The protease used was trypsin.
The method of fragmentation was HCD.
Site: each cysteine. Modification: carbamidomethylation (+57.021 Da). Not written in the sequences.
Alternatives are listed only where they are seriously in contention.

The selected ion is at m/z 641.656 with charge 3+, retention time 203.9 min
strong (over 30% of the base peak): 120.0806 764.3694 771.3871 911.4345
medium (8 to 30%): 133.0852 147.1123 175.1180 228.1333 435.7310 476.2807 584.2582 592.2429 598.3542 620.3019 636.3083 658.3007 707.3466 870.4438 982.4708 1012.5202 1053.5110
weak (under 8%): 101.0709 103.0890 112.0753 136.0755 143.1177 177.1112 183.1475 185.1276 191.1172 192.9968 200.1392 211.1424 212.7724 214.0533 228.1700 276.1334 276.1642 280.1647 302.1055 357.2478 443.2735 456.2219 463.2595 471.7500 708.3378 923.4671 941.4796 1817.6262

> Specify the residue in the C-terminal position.
Arginine (R)

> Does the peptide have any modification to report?
Yes. Present: deamidation on N2.

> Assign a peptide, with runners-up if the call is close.
TN[Deamidated]GSSPLLVAAFGACSLTR
Confidence in the match: 90%
Alternatives: none in contention

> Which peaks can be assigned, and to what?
{"120.08": "imm(F)", "175.12": "y1", "183.15": "int PL-28", "211.14": "int PL", "276.13": "int AFG", "276.16": "y2", "456.22": "y8(2+)", "476.28": "y4", "636.31": "y5", "658.30": "b7", "707.35": "y6", "764.37": "y7", "771.39": "b8", "870.44": "b9", "911.43": "y8", "923.47": "b10-18", "941.48": "b10", "982.47": "y9", "1012.52": "b11", "1053.51": "y10"}

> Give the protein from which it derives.
ATP-dependent (S)-NAD(P)H-hydrate dehydratase (NAXD, Q8IW45), residues 296 to 314.

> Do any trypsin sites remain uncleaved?
None present.

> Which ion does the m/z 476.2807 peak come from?
m/z 476.2807 = y4; the last 4 residues (SLTR), charge 1+.